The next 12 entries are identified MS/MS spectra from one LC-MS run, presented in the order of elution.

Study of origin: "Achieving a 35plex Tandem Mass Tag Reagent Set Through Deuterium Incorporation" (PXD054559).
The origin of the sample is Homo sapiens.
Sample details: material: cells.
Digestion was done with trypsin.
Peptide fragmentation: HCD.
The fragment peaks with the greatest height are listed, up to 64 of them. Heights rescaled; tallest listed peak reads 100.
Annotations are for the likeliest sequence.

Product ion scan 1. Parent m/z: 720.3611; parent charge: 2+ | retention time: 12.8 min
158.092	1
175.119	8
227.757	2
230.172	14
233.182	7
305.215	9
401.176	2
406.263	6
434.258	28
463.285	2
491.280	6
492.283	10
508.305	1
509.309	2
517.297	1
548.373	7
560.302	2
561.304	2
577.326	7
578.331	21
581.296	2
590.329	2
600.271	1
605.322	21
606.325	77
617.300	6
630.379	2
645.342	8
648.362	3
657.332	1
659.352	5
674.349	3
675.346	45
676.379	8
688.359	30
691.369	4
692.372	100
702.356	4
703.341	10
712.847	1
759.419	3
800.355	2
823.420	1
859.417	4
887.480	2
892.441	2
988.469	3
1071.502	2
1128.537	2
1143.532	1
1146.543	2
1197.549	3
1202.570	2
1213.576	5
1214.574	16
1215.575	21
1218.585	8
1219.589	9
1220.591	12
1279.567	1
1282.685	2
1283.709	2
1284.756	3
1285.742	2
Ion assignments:
y1 +R: 175.119
y5: 617.300
y8 +ELE: 988.469
b2 +[TMTpro]-M[Oxidation]E: 581.296
b4 +LE: 823.420
y1-NH3: 158.092
y3-NH3: 401.176
y5-NH3: 600.271
b2-CH4SO: 517.297
b3-CH4SO: 630.379
b4-CH4SO: 759.419
b5-CH4SO: 887.480
parent-CH4SO 2+: 688.359
intact tag: 305.215
Ranking: {"[TMTpro]-M[Oxidation]ELEQANER": "strong, 90%"}
Monoisotopic mass: 1438.7047 Da
Protein: Chromodomain Y-like protein (CDYL, Q9Y232)
Order not fixed by the main ion series: L3-E4, Q5-E8

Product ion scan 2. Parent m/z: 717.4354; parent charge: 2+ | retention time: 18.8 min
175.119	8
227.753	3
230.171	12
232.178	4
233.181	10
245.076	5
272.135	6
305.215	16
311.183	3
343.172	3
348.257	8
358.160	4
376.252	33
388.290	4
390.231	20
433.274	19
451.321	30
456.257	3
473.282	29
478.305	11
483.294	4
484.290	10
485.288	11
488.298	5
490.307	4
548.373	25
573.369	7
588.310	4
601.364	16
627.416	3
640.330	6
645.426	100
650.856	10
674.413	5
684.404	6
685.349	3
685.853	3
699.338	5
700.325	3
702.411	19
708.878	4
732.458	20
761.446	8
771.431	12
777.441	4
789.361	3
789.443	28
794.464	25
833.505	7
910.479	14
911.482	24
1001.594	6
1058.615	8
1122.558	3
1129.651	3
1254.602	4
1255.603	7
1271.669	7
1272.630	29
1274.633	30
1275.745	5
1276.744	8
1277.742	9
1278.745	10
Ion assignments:
y1 +K[TMTpro]: 451.321
y2 +P: 548.373
y3 +P: 645.426
y4 +S: 732.458
y5 +T: 833.505
y7 +PA: 1001.594
y8 +G: 1058.615
b1 +[TMTpro]-A: 376.252
b2 +G: 433.274
b4 +PA: 601.364
b5 +T: 702.411
b6 +S: 789.443
y3-H2O: 627.416
b5-H2O: 684.404
b6-H2O: 771.431
a1: 348.257
a4: 573.369
a5: 674.413
a6: 761.446
intact tag: 305.215
Ranking: {"[TMTpro]-AGPATSPPK[TMTpro]": "very strong, 99%"}
Monoisotopic mass: 1432.8535 Da
Protein: Nucleolar pre-ribosomal-associated protein 1 (URB1, O60287)
Order not fixed by the main ion series: P3-A4

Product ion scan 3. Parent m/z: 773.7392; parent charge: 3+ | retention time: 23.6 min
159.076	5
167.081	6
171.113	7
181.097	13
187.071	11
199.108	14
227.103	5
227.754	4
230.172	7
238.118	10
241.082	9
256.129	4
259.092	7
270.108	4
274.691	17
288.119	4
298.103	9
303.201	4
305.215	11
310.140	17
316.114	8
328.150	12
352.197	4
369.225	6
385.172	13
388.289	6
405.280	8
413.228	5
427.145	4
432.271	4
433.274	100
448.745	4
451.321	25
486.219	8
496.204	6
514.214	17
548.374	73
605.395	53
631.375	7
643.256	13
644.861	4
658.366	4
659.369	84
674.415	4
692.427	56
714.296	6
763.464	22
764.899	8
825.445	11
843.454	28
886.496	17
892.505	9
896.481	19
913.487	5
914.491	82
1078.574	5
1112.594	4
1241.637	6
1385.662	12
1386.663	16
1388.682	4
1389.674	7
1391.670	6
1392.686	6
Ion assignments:
y1 +K[TMTpro]: 451.321
y2 +P: 548.374
y2 2+: 274.691
y3 +G: 605.395
y3 2+: 303.201
y4 +S: 692.427
y5 +A: 763.464
y6 +E: 892.505
y8 +GE: 1078.574
b1 +[TMTpro]-Q: 433.274
b3 +PE: 659.369
b5 +PS: 843.454
b6 +A: 914.491
b8 +PT: 1112.594
b9 +E: 1241.637
y4-H2O: 674.415
y11-NH3: 1388.682
b5-H2O: 825.445
b6-H2O: 896.481
a1: 405.280
a3: 631.375
a6: 886.496
internal SA: 159.076
internal PT-CO: 171.113
internal PT-H2O: 181.097
internal EG: 187.071
internal PT: 199.108
internal PE: 227.103
internal PSA-H2O: 238.118
internal EE-H2O: 241.082
internal PSA: 256.129
internal EE: 259.092
internal TEG-H2O: 270.108
internal TEG: 288.119
internal EGE-H2O: 298.103
internal PTE-H2O: 310.140
internal EGE: 316.114
internal PTE: 328.150
internal EPSA: 385.172
internal PTEGE: 514.214
internal PTEGEE: 643.256
intact tag: 305.215
y11-NH3 13C: 1389.674
Ranking: {"[TMTpro]-QPEPSAPTEGEEASGPK[TMTpro]": "very strong, 99%"}
Monoisotopic mass: 2318.1887 Da
Protein: Paralemmin-3 (PALM3, A6NDB9)
Order not fixed by the main ion series: P2-E3, P4-S5, P7-T8, G10-E11

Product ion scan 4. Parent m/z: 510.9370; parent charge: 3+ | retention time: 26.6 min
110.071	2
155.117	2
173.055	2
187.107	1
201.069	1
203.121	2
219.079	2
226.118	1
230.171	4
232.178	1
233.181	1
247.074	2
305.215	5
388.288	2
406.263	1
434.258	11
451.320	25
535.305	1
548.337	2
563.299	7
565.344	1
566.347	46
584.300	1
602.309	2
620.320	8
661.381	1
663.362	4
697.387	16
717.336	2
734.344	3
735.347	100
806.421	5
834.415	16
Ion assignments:
y1 +K[TMTpro]: 451.320
y2 +D: 566.347
y3 +M: 697.387
b1 +[TMTpro]-E: 434.258
b2 +E: 563.299
b3 +G: 620.320
b4 +D: 735.347
b5 +V: 834.415
y2-H2O: 548.337
b3-H2O: 602.309
b4-H2O: 717.336
a1: 406.263
a2: 535.305
a5: 806.421
internal GD: 173.055
internal MD-CO: 219.079
internal MD: 247.074
intact tag: 305.215
Ranking: {"[TMTpro]-EEGDVMDK[TMTpro]": "very strong, 99%"}
Monoisotopic mass: 1529.7893 Da
Protein: Pumilio homolog 1 (PUM1, Q14671)
Order not fixed by the main ion series: none

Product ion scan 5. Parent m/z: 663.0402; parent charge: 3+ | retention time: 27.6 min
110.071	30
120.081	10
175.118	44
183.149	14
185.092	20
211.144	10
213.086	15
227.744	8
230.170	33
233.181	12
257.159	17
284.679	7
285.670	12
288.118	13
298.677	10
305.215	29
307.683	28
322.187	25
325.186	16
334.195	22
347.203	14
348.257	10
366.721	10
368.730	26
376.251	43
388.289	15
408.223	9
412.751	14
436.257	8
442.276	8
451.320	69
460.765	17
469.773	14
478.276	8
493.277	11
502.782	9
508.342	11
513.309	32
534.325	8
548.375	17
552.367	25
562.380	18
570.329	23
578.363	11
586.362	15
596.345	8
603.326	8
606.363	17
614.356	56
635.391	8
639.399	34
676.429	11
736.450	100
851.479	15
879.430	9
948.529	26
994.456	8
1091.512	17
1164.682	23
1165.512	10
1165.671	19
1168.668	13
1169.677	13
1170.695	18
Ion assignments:
y1 +K[TMTpro]: 451.320
y2 +T: 552.367
y3 +S: 639.399
y4 +P: 736.450
y4 2+: 368.730
y5 +D: 851.479
y6 +P: 948.529
b1 +[TMTpro]-A: 376.251
b2 +H: 513.309
b2 2+: 257.159
b3 +T: 614.356
b3 2+: 307.683
b5 2+ +PL: 412.751
b6 2+ +N: 469.773
b3-H2O: 596.345
b3-H2O 2+: 298.677
b4-H2O 2+: 347.203
b6-H2O 2+: 460.765
a1: 348.257
a3: 586.362
internal PL-CO: 183.149
internal PS: 185.092
internal PL: 211.144
internal PD: 213.086
internal PLN: 325.186
H immonium: 110.071
intact tag: 305.215
Ranking: {"[TMTpro]-AHTPLNTPDPSTK[TMTpro]": "very strong, 99%"}
Monoisotopic mass: 1986.1031 Da
Protein: Histone-lysine N-methyltransferase SETD2 (SETD2, Q9BYW2)
Order not fixed by the main ion series: P4-L5

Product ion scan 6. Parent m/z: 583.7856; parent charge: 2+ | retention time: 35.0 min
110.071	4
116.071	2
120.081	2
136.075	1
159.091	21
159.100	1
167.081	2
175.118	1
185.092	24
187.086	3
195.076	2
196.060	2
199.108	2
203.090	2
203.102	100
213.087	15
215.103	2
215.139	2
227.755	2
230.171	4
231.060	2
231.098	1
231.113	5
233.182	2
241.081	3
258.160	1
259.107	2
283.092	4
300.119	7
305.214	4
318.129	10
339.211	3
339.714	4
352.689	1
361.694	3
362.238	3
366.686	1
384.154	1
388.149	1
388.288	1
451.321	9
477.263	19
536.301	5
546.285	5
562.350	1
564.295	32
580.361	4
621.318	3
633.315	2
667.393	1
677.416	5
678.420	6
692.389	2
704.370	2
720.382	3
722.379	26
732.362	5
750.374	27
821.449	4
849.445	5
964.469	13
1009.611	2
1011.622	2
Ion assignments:
y2 +PS: 203.102
y3 +D: 318.129
b1 +[TMTpro]-G: 362.238
b2 +D: 477.263
b3 +S: 564.295
b4 +W: 750.374
b5 +V: 849.445
b6 +D: 964.469
y2-H2O: 185.092
y3-H2O: 300.119
b3-H2O: 546.285
b4-H2O: 732.362
a3: 536.301
a4: 722.379
a5: 821.449
internal DP: 213.087
internal VD: 215.103
W immonium: 159.091
intact tag: 305.214
Ranking: {"[TMTpro]-GDSWVDPS": "very strong, 98%"}
Monoisotopic mass: 1165.5576 Da
Protein: Atypical kinase COQ8B, mitochondrial (COQ8B, Q96D53)
Order not fixed by the main ion series: P7-S8

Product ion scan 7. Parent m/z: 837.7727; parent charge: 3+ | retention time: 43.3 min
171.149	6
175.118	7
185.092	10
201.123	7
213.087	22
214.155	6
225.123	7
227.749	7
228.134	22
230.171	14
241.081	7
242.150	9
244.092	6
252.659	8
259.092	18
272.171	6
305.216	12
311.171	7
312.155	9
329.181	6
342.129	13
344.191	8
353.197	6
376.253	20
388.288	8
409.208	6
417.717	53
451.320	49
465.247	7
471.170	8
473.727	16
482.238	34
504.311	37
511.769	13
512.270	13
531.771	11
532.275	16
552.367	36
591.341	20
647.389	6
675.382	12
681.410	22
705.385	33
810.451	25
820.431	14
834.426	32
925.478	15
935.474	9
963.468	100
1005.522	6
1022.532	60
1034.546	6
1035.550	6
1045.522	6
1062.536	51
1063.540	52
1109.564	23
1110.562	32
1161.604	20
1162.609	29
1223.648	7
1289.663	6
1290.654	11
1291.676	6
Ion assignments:
y1 +K[TMTpro]: 451.320
y2 +T: 552.367
y3 +E: 681.410
y4 +E: 810.451
y5 +D: 925.478
y6 +P: 1022.532
y6 2+: 511.769
y7 +S: 1109.564
b1 +[TMTpro]-A: 376.253
b2 +Q: 504.311
b3 +S: 591.341
b4 +N: 705.385
b5 +E: 834.426
b6 +E: 963.468
b7 +V: 1062.536
b8 +V: 1161.604
b9 +Q: 1289.663
a6: 935.474
a7: 1034.546
internal SP: 185.092
internal LS: 201.123
internal PD: 213.087
internal QL-CO: 214.155
internal VQ: 228.134
internal EE-H2O: 241.081
internal QL: 242.150
internal NE: 244.092
internal EE: 259.092
internal QLS-H2O: 311.171
internal QLS: 329.181
internal PDE: 342.129
internal PDEE: 471.170
intact tag: 305.216
y6 2+ 13C: 512.270
a7 13C: 1035.550
b7 13C: 1063.540
Ranking: {"[TMTpro]-AQSNEEVVQLSPDEETK[TMTpro]": "very strong, 99%"}
Monoisotopic mass: 2510.2997 Da
Protein: 2-5A-dependent ribonuclease (RNASEL, Q05823)
Order not fixed by the main ion series: none

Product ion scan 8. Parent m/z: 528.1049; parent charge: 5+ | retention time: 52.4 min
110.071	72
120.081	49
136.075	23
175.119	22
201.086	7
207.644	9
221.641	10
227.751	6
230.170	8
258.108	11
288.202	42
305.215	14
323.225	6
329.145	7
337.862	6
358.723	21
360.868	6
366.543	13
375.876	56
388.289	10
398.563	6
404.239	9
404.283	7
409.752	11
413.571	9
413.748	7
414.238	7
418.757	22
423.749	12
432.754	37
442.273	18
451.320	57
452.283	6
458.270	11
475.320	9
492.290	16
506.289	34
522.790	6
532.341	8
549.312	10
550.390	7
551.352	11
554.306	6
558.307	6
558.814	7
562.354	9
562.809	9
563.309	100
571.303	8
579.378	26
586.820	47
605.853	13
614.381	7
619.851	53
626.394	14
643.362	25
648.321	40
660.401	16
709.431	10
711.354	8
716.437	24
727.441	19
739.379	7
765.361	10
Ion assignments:
y1 +K[TMTpro]: 451.320
y2 +Q: 579.378
y3 +H: 716.437
y3 2+: 358.723
y5 2+ +AQ: 458.270
y6 2+ +E: 522.790
y7 2+ +A: 558.307
y8 2+ +G: 586.820
y9 2+ +I: 643.362
b1 +[TMTpro]-H: 442.273
b1 2+: 221.641
b3 +LA: 626.394
b4 +T: 727.441
b5 2+ +H: 432.754
b6 2+ +F: 506.289
b6 3+: 337.862
b7 2+ +N: 563.309
b7 3+: 375.876
b8 2+ +L: 619.851
b8 3+: 413.571
y2-NH3: 562.354
y4-NH3 2+: 414.238
b4-H2O: 709.431
b5-H2O 2+: 423.749
b7-H2O 2+: 554.306
internal AE: 201.086
internal GAE: 258.108
internal EAQ: 329.145
H immonium: 110.071
F immonium: 120.081
intact tag: 305.215
y7 2+ 13C: 558.814
Ranking: {"[TMTpro]-HLATHFNLLIGAEAQHQK[TMTpro]": "very strong, 99%"}
Monoisotopic mass: 2635.4844 Da
Protein: Liprin-beta-1 (PPFIBP1, Q86W92)
Order not fixed by the main ion series: L2-A3, A14-Q15

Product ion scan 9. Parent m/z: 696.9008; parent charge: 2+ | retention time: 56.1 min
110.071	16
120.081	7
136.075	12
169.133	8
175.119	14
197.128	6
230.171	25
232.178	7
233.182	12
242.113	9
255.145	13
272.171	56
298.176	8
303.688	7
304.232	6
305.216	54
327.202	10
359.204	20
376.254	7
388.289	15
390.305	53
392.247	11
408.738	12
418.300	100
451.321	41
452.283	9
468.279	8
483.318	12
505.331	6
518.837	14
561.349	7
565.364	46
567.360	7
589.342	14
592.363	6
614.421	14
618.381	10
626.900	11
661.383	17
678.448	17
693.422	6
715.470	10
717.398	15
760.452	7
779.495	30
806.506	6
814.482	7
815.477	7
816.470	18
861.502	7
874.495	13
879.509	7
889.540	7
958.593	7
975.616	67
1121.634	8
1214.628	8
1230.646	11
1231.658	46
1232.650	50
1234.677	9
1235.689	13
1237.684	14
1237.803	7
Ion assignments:
y1 +R: 175.119
y2 +P: 272.171
b1 +[TMTpro]-S: 392.247
b2 +I: 505.331
b3 +S: 592.363
b6 +LSS: 879.509
b8 +LE: 1121.634
y2-NH3: 255.145
b6-H2O: 861.502
intact tag: 305.216
Ranking: {"[TMTpro]-SISLSSLEPR": "strong, 90%"}
Monoisotopic mass: 1391.7945 Da
Protein: Neurobeachin-like protein 2 (NBEAL2, Q6ZNJ1)
Order not fixed by the main ion series: L4-S6, L7-E8
Probably co-isolated: [TMTpro]-LPVTINK[TMTpro], 2+, precursor 696.96. Ions: y1 451.321, y2 565.364, b3 614.421, y3 678.448, b4 715.470, y4 779.495, y6 975.616

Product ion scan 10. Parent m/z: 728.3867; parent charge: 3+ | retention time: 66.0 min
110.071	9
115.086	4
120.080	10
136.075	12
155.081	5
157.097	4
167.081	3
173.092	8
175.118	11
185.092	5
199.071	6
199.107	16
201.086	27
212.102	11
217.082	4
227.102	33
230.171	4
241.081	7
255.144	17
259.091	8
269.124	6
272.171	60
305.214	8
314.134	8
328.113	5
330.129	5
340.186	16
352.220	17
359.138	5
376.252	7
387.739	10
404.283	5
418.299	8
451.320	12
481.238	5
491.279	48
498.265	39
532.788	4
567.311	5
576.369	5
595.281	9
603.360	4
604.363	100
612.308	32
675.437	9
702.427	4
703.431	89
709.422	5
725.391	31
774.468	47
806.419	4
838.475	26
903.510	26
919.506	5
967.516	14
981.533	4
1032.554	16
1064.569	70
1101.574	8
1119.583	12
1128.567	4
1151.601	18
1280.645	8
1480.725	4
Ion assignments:
y1 +R: 175.118
y2 +P: 272.171
y4 +PE: 498.265
y5 +N: 612.308
y6 +L: 725.391
y7 +L: 838.475
y8 +E: 967.516
y9 +P: 1064.569
y9 2+: 532.788
y10 +S: 1151.601
y11 +E: 1280.645
y13 +AE: 1480.725
b1 +[TMTpro]-A: 376.252
b2 +D: 491.279
b3 +L: 604.363
b4 +V: 703.431
b5 +A: 774.468
b6 +E: 903.510
b7 +E: 1032.554
b8 +S: 1119.583
y2-NH3: 255.144
y4-NH3: 481.238
y5-NH3: 595.281
b8-H2O: 1101.574
a3: 576.369
a4: 675.437
internal SP-CO: 157.097
internal SP-H2O: 167.081
internal AE-CO: 173.092
internal SP: 185.092
internal ES-H2O: 199.071
internal PE-CO: 199.107
internal AE: 201.086
internal NP: 212.102
internal ES: 217.082
internal PE: 227.102
internal EE-H2O: 241.081
internal EE: 259.091
internal ESP: 314.134
internal AEE: 330.129
internal PEL: 340.186
internal PELLN: 567.311
intact tag: 305.214
Ranking: {"[TMTpro]-ADLVAEESPELLNPEPR": "very strong, 99%"}
Monoisotopic mass: 2182.1442 Da
Protein: Zinc transporter ZIP4 (SLC39A4, Q6P5W5)
Order not fixed by the main ion series: P14-E15

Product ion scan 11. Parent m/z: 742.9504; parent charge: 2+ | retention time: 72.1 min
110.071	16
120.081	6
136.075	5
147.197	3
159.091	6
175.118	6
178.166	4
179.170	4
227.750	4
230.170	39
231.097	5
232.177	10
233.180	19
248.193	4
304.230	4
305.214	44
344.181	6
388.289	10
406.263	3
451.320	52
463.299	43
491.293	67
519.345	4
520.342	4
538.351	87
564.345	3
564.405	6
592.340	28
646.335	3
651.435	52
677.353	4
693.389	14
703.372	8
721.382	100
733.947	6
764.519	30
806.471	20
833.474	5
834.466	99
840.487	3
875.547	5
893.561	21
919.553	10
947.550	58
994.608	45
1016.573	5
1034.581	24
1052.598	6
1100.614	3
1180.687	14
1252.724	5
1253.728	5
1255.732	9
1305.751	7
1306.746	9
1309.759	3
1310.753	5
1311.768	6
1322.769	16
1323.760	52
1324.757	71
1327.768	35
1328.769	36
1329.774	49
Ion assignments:
y1 +K[TMTpro]: 451.320
y2 +S: 538.351
y3 +L: 651.435
y4 +L: 764.519
y5 +E: 893.561
y6 +T: 994.608
b1 +[TMTpro]-W: 491.293
b2 +T: 592.340
b3 +E: 721.382
b4 +L: 834.466
b5 +L: 947.550
b6 +S: 1034.581
y2-H2O: 520.342
y5-H2O: 875.547
b3-H2O: 703.372
b6-H2O: 1016.573
a1: 463.299
a2: 564.345
a3: 693.389
a4: 806.471
a5: 919.553
parent-H2O 2+: 733.947
internal TE: 231.097
internal TEL: 344.181
W immonium: 159.091
intact tag: 305.214
Ranking: {"[TMTpro]-WTELLSK[TMTpro]": "very strong, 99%"}
Monoisotopic mass: 1483.8896 Da
Protein: Microtubule-actin cross-linking factor 1, isoforms 6/7 (MACF1, O94854)
Order not fixed by the main ion series: none

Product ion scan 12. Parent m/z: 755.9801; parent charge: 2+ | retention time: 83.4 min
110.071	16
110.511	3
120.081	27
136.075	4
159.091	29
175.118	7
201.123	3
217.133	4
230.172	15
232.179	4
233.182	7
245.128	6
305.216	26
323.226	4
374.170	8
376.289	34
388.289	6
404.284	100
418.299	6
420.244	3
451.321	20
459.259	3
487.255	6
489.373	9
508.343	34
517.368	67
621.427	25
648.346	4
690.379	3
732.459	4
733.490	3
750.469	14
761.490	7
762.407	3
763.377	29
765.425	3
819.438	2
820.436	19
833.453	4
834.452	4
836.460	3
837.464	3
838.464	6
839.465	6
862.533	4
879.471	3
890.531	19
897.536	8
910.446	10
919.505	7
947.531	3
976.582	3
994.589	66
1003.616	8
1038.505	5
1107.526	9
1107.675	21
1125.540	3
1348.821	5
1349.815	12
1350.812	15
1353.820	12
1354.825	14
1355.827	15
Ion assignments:
y1 +K[TMTpro]: 451.321
y2 +G: 508.343
y3 +L: 621.427
y4 +E: 750.469
y5 +F: 897.536
y6 +P: 994.589
y7 +L: 1107.675
b1 +[TMTpro]-V: 404.284
b2 +L: 517.368
b4 +PF: 761.490
b5 +E: 890.531
b6 +L: 1003.616
y4-H2O: 732.459
y6-H2O: 976.582
a1: 376.289
a2: 489.373
a4: 733.490
a5: 862.533
internal PF-CO: 217.133
internal PF: 245.128
internal PFE: 374.170
internal LPFE: 487.255
F immonium: 120.081
intact tag: 305.216
Ranking: {"[TMTpro]-VLPFELGK[TMTpro]": "very strong, 99%"}
Monoisotopic mass: 1509.9416 Da
Protein: CCR4-NOT transcription complex subunit 6 (CNOT6, Q9ULM6)
Order not fixed by the main ion series: none